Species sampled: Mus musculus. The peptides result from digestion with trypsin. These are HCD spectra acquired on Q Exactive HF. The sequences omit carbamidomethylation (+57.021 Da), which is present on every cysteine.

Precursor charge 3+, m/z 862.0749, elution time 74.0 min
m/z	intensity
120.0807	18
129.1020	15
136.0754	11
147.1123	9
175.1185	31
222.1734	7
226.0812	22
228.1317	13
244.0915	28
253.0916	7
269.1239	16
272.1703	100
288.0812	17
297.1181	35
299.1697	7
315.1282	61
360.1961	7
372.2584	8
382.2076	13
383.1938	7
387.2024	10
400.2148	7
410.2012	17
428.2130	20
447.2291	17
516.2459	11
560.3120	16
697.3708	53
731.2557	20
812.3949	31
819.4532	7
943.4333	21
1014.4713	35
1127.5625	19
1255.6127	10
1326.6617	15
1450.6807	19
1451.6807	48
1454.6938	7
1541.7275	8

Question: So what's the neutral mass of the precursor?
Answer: Take the m/z, subtract 1.00728, multiply what remains by 3, and you get 2583.203 Da.

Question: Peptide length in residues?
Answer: The peptide is 24 residues long.

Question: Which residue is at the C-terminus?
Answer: Arginine, symbol R.

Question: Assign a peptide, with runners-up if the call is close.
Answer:
* ENALVQMADASQAQLAMN[+0.9840]HLSGQR [99%]

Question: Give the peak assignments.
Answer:
ion	m/z
b3	315.13
y6	697.37
b3-H2O	297.12
y9	1014.47
y7	812.39
y1	175.12
b2	244.09
b2-H2O	226.08
y8	943.43
b4	428.21
y10	1127.56
b4-H2O	410.20
y4	447.23
y5	560.31
y12	1326.66
int(VQ)	228.13
y11	1255.61
y14	1541.73
y3	360.20
y13	1454.69
int(NAL)	299.17
a4	400.21
int(N[+0.9840]H)	253.09

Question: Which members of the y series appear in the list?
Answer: y1, y3, y4, y5, y6, y7, y8, y9, y10, y11, y12, y13 and y14.